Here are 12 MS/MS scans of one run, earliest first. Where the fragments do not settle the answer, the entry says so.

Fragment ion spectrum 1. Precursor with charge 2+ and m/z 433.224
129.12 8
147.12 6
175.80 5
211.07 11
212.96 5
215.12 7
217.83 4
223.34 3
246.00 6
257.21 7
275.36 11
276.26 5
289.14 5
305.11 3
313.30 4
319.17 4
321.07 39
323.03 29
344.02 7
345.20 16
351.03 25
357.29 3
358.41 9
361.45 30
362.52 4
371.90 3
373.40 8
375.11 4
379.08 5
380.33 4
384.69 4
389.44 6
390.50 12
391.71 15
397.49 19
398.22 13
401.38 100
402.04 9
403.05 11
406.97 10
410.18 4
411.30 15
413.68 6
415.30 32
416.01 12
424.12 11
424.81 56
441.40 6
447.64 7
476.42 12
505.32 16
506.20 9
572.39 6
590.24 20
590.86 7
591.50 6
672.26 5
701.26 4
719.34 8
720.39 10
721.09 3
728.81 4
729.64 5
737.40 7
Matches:
1. M(+15.99)KNDTLK | outside chance
Peaks accounted for:
129.12 8 ?
147.12 6 y1
175.80 5 ?
211.07 11 ?
212.96 5 ?
215.12 7 ?
217.83 4 ?
223.34 3 ?
246.00 6 ?
257.21 7 ?
275.36 11 ?
276.26 5 ?
289.14 5 ?
305.11 3 ?
313.30 4 ?
319.17 4 ?
321.07 39 ?
323.03 29 ?
344.02 7 ?
345.20 16 ?
351.03 25 ?
357.29 3 ?
358.41 9 ?
361.45 30 y3
362.52 4 y3+i
371.90 3 ?
373.40 8 b3-17
375.11 4 ?
379.08 5 ?
380.33 4 ?
384.69 4 ?
389.44 6 ?
390.50 12 b3
391.71 15 ?
397.49 19 ?
398.22 13 ?
401.38 100 ?
402.04 9 ?
403.05 11 ?
406.97 10 ?
410.18 4 ?
411.30 15 ?
413.68 6 ?
415.30 32 ?
416.01 12 ?
424.12 11 ?
424.81 56 ?
441.40 6 ?
447.64 7 ?
476.42 12 y4
505.32 16 b4
506.20 9 ?
572.39 6 y5-18
590.24 20 y5
590.86 7 ?
591.50 6 ?
672.26 5 ?
701.26 4 ?
719.34 8 b6
720.39 10 ?
721.09 3 ?
728.81 4 ?
729.64 5 ?
737.40 7 ?

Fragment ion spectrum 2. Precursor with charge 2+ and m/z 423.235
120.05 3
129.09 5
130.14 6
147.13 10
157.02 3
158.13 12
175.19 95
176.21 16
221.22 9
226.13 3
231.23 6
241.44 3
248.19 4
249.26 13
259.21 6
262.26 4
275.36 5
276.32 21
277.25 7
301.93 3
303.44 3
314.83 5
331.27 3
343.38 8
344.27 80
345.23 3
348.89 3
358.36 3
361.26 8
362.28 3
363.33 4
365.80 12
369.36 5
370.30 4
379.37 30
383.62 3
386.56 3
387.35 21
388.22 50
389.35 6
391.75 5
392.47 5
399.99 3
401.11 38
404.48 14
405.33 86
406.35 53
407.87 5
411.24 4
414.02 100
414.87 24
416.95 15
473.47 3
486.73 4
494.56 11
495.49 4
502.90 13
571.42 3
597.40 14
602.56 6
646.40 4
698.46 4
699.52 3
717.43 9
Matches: unknown

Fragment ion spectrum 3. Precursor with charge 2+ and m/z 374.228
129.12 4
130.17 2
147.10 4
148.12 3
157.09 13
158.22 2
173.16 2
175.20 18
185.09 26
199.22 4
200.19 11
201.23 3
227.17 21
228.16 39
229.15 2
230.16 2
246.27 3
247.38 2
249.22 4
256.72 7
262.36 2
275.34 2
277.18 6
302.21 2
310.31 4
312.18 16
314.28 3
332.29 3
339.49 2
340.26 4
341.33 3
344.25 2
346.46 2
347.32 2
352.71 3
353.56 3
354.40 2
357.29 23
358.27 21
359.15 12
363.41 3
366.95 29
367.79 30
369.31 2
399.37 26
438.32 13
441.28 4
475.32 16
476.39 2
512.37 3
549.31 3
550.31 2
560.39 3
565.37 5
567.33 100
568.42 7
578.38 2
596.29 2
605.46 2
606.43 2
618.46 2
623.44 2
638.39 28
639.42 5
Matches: unknown

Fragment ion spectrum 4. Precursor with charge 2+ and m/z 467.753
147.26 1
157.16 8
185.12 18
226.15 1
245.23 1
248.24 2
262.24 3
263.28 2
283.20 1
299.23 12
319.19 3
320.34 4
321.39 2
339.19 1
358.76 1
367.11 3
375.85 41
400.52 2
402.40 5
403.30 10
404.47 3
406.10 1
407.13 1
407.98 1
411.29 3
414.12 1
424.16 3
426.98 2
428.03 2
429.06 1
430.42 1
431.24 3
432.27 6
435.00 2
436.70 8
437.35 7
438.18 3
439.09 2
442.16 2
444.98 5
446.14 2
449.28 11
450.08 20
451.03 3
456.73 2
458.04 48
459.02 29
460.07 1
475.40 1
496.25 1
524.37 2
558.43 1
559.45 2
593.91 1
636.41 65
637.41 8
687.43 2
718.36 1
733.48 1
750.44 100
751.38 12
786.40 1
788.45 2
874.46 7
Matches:
1. ALNPQYTK | probable
Calculated monoisotopic mass: 933.4920 Da
Intensity explained: 54%
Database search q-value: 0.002
Peaks accounted for:
147.26 1 ?
157.16 8 a2
185.12 18 b2
226.15 1 ?
245.23 1 ?
248.24 2 ?
262.24 3 ?
263.28 2 ?
283.20 1 ?
299.23 12 b3
319.19 3 ?
320.34 4 ?
321.39 2 ?
339.19 1 ?
358.76 1 ?
367.11 3 ?
375.85 41 y6^2
400.52 2 ?
402.40 5 ?
403.30 10 ?
404.47 3 ?
406.10 1 ?
407.13 1 ?
407.98 1 ?
411.29 3 y3
414.12 1 ?
424.16 3 ?
426.98 2 ?
428.03 2 ?
429.06 1 ?
430.42 1 ?
431.24 3 ?
432.27 6 y7^2
435.00 2 ?
436.70 8 ?
437.35 7 ?
438.18 3 ?
439.09 2 ?
442.16 2 ?
444.98 5 ?
446.14 2 ?
449.28 11 ?
450.08 20 ?
451.03 3 ?
456.73 2 ?
458.04 48 ?
459.02 29 ?
460.07 1 ?
475.40 1 ?
496.25 1 ?
524.37 2 ?
558.43 1 ?
559.45 2 ?
593.91 1 ?
636.41 65 y5
637.41 8 y5+i
687.43 2 ?
718.36 1 ?
733.48 1 ?
750.44 100 y6
751.38 12 y6+i
786.40 1 ?
788.45 2 b7
874.46 7 ?

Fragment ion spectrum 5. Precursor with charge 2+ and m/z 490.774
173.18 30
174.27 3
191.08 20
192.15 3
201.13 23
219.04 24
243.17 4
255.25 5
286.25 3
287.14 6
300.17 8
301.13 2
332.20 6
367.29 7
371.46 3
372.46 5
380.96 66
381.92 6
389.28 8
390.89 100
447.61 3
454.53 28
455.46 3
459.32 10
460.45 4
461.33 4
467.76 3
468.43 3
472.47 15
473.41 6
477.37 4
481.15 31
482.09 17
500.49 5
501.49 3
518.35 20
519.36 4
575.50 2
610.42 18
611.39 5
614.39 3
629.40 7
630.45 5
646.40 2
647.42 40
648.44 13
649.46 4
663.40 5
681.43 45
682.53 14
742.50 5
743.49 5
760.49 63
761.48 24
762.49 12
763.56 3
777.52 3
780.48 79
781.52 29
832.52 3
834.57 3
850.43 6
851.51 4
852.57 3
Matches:
1. SIVADKYGK | probable
Calculated monoisotopic mass: 979.5338 Da
Intensity explained: 42%
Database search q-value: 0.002
Peaks accounted for:
173.18 30 a2
174.27 3 ?
191.08 20 ?
192.15 3 ?
201.13 23 b2
219.04 24 ?
243.17 4 ?
255.25 5 ?
286.25 3 ?
287.14 6 ?
300.17 8 b3
301.13 2 ?
332.20 6 ?
367.29 7 y3
371.46 3 ?
372.46 5 ?
380.96 66 ?
381.92 6 ?
389.28 8 ?
390.89 100 y7^2
447.61 3 ?
454.53 28 ?
455.46 3 ?
459.32 10 ?
460.45 4 ?
461.33 4 ?
467.76 3 ?
468.43 3 ?
472.47 15 ?
473.41 6 ?
477.37 4 y4-18
481.15 31 ?
482.09 17 ?
500.49 5 ?
501.49 3 ?
518.35 20 ?
519.36 4 ?
575.50 2 ?
610.42 18 y5
611.39 5 y5+i
614.39 3 b6
629.40 7 ?
630.45 5 ?
646.40 2 ?
647.42 40 ?
648.44 13 ?
649.46 4 ?
663.40 5 y6-18
681.43 45 y6
682.53 14 y6+i
742.50 5 ?
743.49 5 ?
760.49 63 ?
761.48 24 ?
762.49 12 ?
763.56 3 ?
777.52 3 b7
780.48 79 y7
781.52 29 y7+i
832.52 3 ?
834.57 3 b8
850.43 6 ?
851.51 4 ?
852.57 3 ?

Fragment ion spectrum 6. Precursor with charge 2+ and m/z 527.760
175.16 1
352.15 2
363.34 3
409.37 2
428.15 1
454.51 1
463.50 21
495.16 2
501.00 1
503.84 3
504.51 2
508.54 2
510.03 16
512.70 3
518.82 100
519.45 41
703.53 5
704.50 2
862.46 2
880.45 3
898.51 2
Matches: not identified

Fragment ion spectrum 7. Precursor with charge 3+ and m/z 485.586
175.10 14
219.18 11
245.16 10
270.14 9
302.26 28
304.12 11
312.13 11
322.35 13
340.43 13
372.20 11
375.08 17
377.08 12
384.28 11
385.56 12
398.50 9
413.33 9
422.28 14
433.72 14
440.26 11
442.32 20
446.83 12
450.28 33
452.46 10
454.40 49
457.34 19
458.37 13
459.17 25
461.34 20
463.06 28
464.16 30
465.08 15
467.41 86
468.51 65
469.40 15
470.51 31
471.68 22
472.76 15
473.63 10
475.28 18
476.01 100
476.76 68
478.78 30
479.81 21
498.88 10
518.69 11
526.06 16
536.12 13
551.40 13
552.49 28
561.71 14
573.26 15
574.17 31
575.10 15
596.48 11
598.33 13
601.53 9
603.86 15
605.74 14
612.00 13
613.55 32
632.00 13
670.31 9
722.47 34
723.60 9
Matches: unassigned

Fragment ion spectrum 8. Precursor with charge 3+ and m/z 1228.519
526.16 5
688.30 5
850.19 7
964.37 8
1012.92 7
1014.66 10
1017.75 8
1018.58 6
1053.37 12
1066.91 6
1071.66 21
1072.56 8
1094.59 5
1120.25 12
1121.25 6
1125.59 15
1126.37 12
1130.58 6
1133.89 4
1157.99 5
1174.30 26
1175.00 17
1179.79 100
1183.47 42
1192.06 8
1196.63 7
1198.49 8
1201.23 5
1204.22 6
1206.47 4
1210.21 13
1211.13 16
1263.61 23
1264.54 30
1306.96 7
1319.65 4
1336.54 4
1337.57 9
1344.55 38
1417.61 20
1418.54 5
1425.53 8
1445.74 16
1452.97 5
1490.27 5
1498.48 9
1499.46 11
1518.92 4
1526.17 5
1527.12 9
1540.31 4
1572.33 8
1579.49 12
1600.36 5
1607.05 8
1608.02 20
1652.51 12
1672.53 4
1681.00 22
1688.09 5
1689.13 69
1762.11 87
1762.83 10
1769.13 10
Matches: not identified

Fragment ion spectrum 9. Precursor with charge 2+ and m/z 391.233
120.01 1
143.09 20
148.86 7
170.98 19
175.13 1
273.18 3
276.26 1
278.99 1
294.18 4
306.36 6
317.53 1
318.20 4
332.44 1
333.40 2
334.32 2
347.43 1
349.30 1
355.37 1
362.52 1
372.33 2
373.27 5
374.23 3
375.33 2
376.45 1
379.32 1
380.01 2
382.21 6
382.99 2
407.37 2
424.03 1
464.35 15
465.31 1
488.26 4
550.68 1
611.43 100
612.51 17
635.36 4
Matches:
1. GLFGLFK | probable
Calculated monoisotopic mass: 780.4534 Da
Intensity explained: 81%
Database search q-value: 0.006
Peaks accounted for:
120.01 1 ?
143.09 20 a2
148.86 7 ?
170.98 19 b2
175.13 1 ?
273.18 3 ?
276.26 1 ?
278.99 1 ?
294.18 4 y2
306.36 6 y5^2
317.53 1 ?
318.20 4 b3
332.44 1 ?
333.40 2 ?
334.32 2 ?
347.43 1 ?
349.30 1 ?
355.37 1 ?
362.52 1 ?
372.33 2 ?
373.27 5 ?
374.23 3 ?
375.33 2 ?
376.45 1 ?
379.32 1 ?
380.01 2 ?
382.21 6 prec-18^2
382.99 2 ?
407.37 2 ?
424.03 1 ?
464.35 15 y4
465.31 1 y4+i
488.26 4 b5
550.68 1 ?
611.43 100 y5
612.51 17 y5+i
635.36 4 b6

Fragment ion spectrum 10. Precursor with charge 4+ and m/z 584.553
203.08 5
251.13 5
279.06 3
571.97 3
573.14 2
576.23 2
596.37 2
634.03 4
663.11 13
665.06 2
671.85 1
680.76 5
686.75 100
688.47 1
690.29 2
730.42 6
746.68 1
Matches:
1. FMASIEAALEKGDVEAAKDIAR | uncertain
Peaks accounted for:
203.08 5 ?
251.13 5 a2
279.06 3 b2
571.97 3 ?
573.14 2 ?
576.23 2 ?
596.37 2 ?
634.03 4 y18^3
663.11 13 y19^3
665.06 2 ?
671.85 1 ?
680.76 5 ?
686.75 100 y20^3
688.47 1 ?
690.29 2 ?
730.42 6 y21^3
746.68 1 ?

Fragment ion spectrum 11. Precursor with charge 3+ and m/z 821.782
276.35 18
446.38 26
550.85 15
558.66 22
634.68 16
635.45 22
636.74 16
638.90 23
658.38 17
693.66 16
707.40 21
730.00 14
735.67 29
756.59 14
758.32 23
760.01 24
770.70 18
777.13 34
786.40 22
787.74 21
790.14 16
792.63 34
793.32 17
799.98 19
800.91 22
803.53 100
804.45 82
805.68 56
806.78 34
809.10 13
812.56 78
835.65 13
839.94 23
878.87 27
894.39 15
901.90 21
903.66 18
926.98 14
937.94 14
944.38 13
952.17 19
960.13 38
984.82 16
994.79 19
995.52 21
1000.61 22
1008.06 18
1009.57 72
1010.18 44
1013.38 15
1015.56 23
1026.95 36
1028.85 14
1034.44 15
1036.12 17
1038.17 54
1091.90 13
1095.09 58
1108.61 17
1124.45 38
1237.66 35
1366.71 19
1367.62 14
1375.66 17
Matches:
1. ESGQIKPFSTLIFEVELVGIEK | uncertain
Peaks accounted for:
276.35 18 y2
446.38 26 y4
550.85 15 ?
558.66 22 ?
634.68 16 ?
635.45 22 ?
636.74 16 ?
638.90 23 ?
658.38 17 y6
693.66 16 ?
707.40 21 ?
730.00 14 ?
735.67 29 ?
756.59 14 ?
758.32 23 ?
760.01 24 ?
770.70 18 ?
777.13 34 ?
786.40 22 ?
787.74 21 ?
790.14 16 ?
792.63 34 ?
793.32 17 ?
799.98 19 ?
800.91 22 ?
803.53 100 ?
804.45 82 ?
805.68 56 ?
806.78 34 ?
809.10 13 ?
812.56 78 ?
835.65 13 ?
839.94 23 ?
878.87 27 ?
894.39 15 ?
901.90 21 ?
903.66 18 b16^2
926.98 14 ?
937.94 14 ?
944.38 13 ?
952.17 19 ?
960.13 38 b17^2
984.82 16 ?
994.79 19 ?
995.52 21 ?
1000.61 22 b18-18^2
1008.06 18 ?
1009.57 72 b18^2
1010.18 44 ?
1013.38 15 ?
1015.56 23 y9
1026.95 36 ?
1028.85 14 ?
1034.44 15 ?
1036.12 17 ?
1038.17 54 b19^2
1091.90 13 ?
1095.09 58 b20^2
1108.61 17 ?
1124.45 38 y20^2
1237.66 35 ?
1366.71 19 ?
1367.62 14 ?
1375.66 17 ?

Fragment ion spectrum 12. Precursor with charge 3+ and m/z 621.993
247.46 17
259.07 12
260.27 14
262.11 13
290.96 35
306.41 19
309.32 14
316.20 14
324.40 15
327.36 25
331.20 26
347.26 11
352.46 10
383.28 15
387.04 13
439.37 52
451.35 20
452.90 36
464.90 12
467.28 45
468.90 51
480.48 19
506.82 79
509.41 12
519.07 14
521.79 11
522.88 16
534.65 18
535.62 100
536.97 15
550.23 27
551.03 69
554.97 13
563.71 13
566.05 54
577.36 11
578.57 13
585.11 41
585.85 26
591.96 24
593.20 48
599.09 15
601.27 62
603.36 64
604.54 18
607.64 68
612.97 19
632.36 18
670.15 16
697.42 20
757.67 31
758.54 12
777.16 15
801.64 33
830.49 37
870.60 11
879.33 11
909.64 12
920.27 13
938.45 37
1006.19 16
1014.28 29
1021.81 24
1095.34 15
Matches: no reliable match

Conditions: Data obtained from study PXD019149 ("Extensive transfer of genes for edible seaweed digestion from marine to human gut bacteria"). Material from Bacteroides thetaiotaomicron was analysed. Bacteroides thetaiotaomicron strain 3731 was grown on seaweed-derived carrageenan or galactose as the sole carbon source, in triplicate. Soluble, secreted and membrane proteomes were enriched and analysed by LC-MS/MS to find proteins used in seaweed polysaccharide degradation. Cells harvested in mid-exponential phase; soluble proteome by sonication, then SDS-PAGE with 10 gel slices and trypsin digestion; nano-UPLC C18 reversed-phase on LTQ-Orbitrap. Sample conditions: strain: 3731. Protein cleavage by trypsin. The mass spectrometer used was LTQ Orbitrap Classic, with CID as the fragmentation method. Fragment tolerance: 0.5 m/z.